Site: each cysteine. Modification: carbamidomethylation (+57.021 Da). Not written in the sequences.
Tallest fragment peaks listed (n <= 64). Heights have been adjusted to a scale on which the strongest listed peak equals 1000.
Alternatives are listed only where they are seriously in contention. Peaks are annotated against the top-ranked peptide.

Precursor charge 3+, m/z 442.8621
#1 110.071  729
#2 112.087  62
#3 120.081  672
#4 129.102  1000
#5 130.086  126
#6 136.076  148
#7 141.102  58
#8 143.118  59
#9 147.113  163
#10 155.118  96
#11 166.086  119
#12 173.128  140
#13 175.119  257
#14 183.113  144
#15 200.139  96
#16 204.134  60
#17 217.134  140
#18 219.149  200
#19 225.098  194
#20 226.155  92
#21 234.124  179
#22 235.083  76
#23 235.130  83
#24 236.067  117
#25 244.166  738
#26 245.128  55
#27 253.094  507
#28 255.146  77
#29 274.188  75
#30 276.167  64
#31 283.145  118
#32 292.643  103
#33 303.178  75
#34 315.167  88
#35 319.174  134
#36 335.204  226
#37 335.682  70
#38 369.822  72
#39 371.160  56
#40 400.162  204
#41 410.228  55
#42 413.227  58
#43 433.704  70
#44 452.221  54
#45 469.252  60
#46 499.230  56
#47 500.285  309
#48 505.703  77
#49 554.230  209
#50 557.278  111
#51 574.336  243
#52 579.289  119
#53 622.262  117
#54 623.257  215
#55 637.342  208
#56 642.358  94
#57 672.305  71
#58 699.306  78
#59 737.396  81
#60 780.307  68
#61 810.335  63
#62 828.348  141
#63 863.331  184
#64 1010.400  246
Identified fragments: [(129.102, "y1-H2O+"), (110.071, "H immonium"), (120.081, "F immonium"), (253.094, "b2+"), (400.162, "b3+"), (225.098, "a2+"), (147.113, "y1+"), (828.348, "y7+"), (130.086, "y1-NH3+"), (292.643, "y5++"), (315.167, "y3-NH3+"), (235.130, "y4++"), (699.306, "y6+"), (235.083, "b2-H2O+"), (810.335, "y7-H2O+"), (204.134, "y2+"), (469.252, "y4+"), (499.230, "b4+"), (452.221, "y4-NH3+")]
Peptide: DHFVEDDHQGK
Assignment confidence: very high, 99%
Elemental formula: C56H79N17O21
Calculated monoisotopic mass: 1325.5636 Da
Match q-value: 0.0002
Neutral mass: 1325.564 Da
Order not fixed by the main ion series: D1-H2, H8-Q9

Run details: enzyme=trypsin. The peptide ions were fragmented by HCD; the mass spectrometer was Orbitrap Exploris 480.